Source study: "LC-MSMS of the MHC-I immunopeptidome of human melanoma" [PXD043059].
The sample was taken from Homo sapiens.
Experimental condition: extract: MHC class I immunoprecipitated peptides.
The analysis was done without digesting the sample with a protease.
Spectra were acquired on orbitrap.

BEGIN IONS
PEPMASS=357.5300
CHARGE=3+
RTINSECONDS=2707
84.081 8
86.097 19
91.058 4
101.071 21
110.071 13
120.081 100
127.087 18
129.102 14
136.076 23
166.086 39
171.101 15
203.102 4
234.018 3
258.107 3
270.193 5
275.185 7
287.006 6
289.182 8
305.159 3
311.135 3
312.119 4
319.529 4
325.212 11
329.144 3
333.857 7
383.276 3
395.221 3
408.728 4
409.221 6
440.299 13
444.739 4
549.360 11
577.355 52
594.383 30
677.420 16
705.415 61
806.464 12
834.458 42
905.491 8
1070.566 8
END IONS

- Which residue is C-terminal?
  Phenylalanine [F].

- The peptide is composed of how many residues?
  Length: 9 residues.

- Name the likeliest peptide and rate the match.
  RLIGHQEAF [high, 99%]

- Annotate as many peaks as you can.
  86.097 is immonium L/I; 101.071 is immonium Q; 110.071 is immonium H; 120.081 is immonium F; 127.087 is b2-NH3 2+; 166.086 is y1; 258.107 is QE internal; 270.193 is b2; 289.182 is b5 2+; 311.135 is QEA-H2O internal; 329.144 is QEA internal; 383.276 is b3; 408.728 is b7-H2O 2+; 409.221 is b7-NH3 2+; 440.299 is b4; 444.739 is b8-NH3 2+; 549.360 is a5; 577.355 is b5; 677.420 is a6; 705.415 is b6; 806.464 is a7; 834.458 is b7; 905.491 is b8; 1070.566 is prec

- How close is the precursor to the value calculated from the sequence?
  Referenced to the computed m/z of 357.5296, the error is +1.2 ppm.